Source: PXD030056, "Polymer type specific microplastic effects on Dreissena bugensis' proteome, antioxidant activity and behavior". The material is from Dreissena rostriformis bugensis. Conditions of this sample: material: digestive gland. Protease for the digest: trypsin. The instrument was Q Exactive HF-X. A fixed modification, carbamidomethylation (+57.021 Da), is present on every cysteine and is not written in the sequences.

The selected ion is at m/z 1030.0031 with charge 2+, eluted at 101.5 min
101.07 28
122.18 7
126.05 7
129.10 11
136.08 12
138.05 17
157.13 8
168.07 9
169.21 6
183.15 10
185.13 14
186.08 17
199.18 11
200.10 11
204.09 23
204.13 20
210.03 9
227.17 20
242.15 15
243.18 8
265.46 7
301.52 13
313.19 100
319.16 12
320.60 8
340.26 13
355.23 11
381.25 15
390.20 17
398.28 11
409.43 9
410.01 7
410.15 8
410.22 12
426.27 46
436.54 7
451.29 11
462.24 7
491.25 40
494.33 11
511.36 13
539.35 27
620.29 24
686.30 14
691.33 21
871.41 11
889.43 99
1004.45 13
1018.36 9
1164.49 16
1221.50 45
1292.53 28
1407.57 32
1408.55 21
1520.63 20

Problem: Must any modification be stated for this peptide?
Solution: Nope.

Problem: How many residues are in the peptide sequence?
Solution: 20 residues.

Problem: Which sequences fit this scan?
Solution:
- IAQLLLDAGCDPTAETADGK (0.99)

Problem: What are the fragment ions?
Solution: y(2) at 204.13, y(3) at 319.16, y(4) at 390.20, y(5) at 491.25, y(6) at 620.29, y(7) at 691.33, y(9) at 889.43, y(10) at 1004.45, y(11) at 1164.49, y(12) at 1221.50, y(13) at 1292.53, y(14) at 1407.57, b(2) at 185.13, b(3) at 313.19, b(4) at 426.27, b(5) at 539.35, y(1)-H2O at 129.10, y(9)-H2O at 871.41, a(2) at 157.13, a(4) at 398.28, a(5) at 511.36, internal LL-CO at 199.18, internal AQ at 200.10, internal LL at 227.17, internal QL at 242.15, internal LLL at 340.26, internal QLL at 355.23, Imm-Q at 101.07